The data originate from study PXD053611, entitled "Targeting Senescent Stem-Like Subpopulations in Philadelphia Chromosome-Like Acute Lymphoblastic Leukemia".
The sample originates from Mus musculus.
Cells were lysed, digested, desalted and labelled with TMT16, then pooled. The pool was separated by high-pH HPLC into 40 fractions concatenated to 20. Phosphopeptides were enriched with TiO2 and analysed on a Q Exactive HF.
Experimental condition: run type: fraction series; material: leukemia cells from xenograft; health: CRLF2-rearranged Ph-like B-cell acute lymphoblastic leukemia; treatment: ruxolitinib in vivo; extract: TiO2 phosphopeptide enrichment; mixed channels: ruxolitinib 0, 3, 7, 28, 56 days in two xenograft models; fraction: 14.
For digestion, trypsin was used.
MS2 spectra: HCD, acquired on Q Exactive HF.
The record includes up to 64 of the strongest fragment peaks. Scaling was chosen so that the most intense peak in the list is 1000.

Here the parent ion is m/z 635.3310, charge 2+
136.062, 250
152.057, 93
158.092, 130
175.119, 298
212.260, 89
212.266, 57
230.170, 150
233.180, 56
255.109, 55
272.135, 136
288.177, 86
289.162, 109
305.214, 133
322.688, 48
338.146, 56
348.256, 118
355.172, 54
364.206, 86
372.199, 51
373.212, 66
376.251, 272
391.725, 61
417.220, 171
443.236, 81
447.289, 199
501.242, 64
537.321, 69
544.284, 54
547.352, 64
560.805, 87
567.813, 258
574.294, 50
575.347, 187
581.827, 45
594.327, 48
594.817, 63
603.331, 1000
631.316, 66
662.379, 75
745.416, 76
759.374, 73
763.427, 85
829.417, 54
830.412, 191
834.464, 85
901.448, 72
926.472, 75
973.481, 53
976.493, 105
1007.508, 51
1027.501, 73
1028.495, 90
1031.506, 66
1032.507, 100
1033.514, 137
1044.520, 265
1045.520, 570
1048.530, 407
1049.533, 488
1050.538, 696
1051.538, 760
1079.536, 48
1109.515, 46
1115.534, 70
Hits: {"[TMTpro]-AAQSTAM[Oxidation]NR": "firm, 99%"}
Modifications: a TMTpro tag on the N-terminus and oxidation on M7
Precursor error: +0.5 ppm
Share of listed intensity explained: 36%
Bond coverage: 8 of 8
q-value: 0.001
Protein: Vesicle-fusing ATPase (Nsf, P46460)
Species: Mus musculus
Order not fixed by the main ion series: none
Labelled peaks: {"y1-NH3": 158.092, "y1": 175.119, "y2-NH3": 272.135, "y2": 289.162, "cleaved tag": 305.214, "a1": 348.256, "y3-CH4SO": 372.199, "b1": 376.251, "y4-CH4SO": 443.236, "b2": 447.289, "y5-CH4SO": 544.284, "a3": 547.352, "b3": 575.347, "precursor-CH4SO 2+": 603.331, "y6-CH4SO": 631.316, "b4": 662.379, "b5-H2O": 745.416, "y7-CH4SO": 759.374, "b5": 763.427, "y8-CH4SO": 830.412, "b6": 834.464}